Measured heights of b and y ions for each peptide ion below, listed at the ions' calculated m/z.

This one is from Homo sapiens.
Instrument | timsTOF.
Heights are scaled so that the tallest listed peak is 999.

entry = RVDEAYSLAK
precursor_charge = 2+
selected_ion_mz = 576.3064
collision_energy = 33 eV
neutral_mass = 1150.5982
#质荷比|相对强度|归属
331.23|940|y(3)
371.20|618|b(3)
418.27|762|y(4)
500.25|415|b(4)
571.28|517|b(5)
781.41|593|y(7)
821.38|847|b(7)
934.46|999|b(8)
1005.50|398|b(9)
END

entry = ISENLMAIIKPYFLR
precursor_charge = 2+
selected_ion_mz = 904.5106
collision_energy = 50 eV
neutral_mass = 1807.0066
#质荷比|相对强度|归属
435.27|246|y(3)
444.21|370|b(4)
557.29|164|b(5)
598.33|552|y(4)
688.33|287|b(6)
695.39|999|y(5)
759.37|278|b(7)
823.48|242|y(6)
872.45|242|b(8)
936.57|310|y(7)
1049.65|420|y(8)
1120.69|246|y(9)
1251.73|338|y(10)
1364.81|114|y(11)
END

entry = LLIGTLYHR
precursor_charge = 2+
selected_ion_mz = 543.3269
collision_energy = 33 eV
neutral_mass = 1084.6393
#质荷比|相对强度|归属
227.18|284|b(2)
340.26|44|b(3)
475.24|416|y(3)
498.33|191|b(5)
588.33|441|y(4)
689.37|426|y(5)
746.39|999|y(6)
859.48|994|y(7)
972.56|211|y(8)
END

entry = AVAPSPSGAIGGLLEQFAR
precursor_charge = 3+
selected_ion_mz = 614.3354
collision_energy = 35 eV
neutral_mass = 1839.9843
#质荷比|相对强度|归属
426.23|717|b(5)
650.33|928|y(5)
738.38|658|b(9)
763.41|999|y(6)
876.49|494|y(7)
933.52|235|y(8)
990.54|505|y(9)
END